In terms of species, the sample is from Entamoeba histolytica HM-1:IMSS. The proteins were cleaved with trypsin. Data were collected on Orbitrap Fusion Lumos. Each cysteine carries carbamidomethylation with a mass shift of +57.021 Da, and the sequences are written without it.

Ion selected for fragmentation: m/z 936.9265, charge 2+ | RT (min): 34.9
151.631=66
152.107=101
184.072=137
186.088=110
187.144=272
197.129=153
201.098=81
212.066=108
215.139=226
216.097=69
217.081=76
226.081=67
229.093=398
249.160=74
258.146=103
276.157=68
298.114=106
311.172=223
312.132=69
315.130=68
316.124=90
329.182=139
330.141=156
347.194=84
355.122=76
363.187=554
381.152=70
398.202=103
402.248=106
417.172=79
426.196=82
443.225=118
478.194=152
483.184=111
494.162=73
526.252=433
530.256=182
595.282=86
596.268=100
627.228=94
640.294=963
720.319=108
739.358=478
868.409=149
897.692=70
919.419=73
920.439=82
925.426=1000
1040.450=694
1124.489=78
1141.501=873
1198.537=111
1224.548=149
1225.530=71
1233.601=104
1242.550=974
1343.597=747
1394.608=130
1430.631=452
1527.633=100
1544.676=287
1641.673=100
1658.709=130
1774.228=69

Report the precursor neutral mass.
It is 1871.838 Da, since (m/z − 1.00728) × 2 gives that value.

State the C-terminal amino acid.
That is lysine (K).

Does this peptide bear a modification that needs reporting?
Yes - deamidation on N9.

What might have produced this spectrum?
LTNNSTTTN(deam)GEVNYSEK
Estimated confidence: 0.99

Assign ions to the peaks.
925.43,y8
1242.55,y11
640.29,y5
1141.50,y10
1343.60,y12
1040.45,y9
363.19,y3
739.36,y6
1430.63,y13
526.25,y4
229.09,int. NN
1544.68,y14
187.14,a2
215.14,b2
311.17,b3-H2O
530.26,b5
330.14,int. TNN
197.13,b2-H2O
868.41,y7
1224.55,y11-H2O
329.18,b3
1658.71,y15
443.23,b4
298.11,int. NNS-H2O
258.15,y2-H2O
1527.63,y14-NH3
316.12,int. NNS
426.20,b4-NH3
201.10,int. NN-CO
417.17,int. TNNS
217.08,int. TN(deam)
1225.53,y11-NH3
216.10,int. TN
312.13,int. TNN-H2O
276.16,y2

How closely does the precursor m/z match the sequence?
The calculated m/z is 936.9265, so the error is 0.0 ppm.

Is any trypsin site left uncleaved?
Zero.